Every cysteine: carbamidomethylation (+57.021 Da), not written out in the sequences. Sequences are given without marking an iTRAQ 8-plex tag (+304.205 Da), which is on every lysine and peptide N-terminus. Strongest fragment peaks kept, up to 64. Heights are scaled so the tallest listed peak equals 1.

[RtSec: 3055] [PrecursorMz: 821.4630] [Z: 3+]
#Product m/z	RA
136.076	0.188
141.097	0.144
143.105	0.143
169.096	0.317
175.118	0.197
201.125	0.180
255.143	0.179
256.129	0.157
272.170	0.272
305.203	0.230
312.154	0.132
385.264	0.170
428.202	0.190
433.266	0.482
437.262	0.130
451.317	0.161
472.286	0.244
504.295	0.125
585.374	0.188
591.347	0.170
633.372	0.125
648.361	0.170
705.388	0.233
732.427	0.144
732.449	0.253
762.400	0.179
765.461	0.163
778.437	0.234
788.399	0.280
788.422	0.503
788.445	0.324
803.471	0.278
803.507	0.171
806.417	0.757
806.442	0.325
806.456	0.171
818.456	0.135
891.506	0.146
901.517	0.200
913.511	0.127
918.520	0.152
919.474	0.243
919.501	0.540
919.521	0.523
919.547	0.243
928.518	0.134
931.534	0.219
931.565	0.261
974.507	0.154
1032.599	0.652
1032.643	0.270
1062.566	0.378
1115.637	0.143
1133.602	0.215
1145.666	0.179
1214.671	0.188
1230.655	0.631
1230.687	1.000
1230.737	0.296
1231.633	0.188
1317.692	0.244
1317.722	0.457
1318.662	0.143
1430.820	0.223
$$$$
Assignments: 175.118: y1; 272.170: y2; 472.286: y4; 585.374: y5; 732.449: y6; 803.471: y7; 931.534: y8; 1062.566: y9; 1133.602: y10; 1230.655: y11; 1317.692: y12; 433.266: b1; 591.347: b3; 648.361: b4; 705.388: b5; 806.442: b6; 919.521: b7; 1032.599: b8; 1145.666: b9; 255.143: y2-NH3; 913.511: y8-H2O; 788.422: b6-H2O; 901.517: b7-H2O; 778.437: a6; 169.096: internal PA; 256.129: internal SPA
Candidate: QASGGTIILSPAMQAFISLPR, secure, 99%
Modifications: only the fixed ones; Calculated monoisotopic mass: 2461.3670 Da; Mass error: +0.1 ppm; Matched intensity: 46%; Protein: NCK associated protein 1 like (NCKAP1L, A0ABI7ZZP7); Location: 800-820; Taxon: Felis catus; Observed mass: 2461.367 Da; Order not fixed by the main ion series: A2-S3, S18-L19

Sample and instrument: The sample originates from Felis catus. Conditions of this sample: time: 7 days post-infection. Protease for the digest: trypsin. Mass spectrometer used: TripleTOF 5600.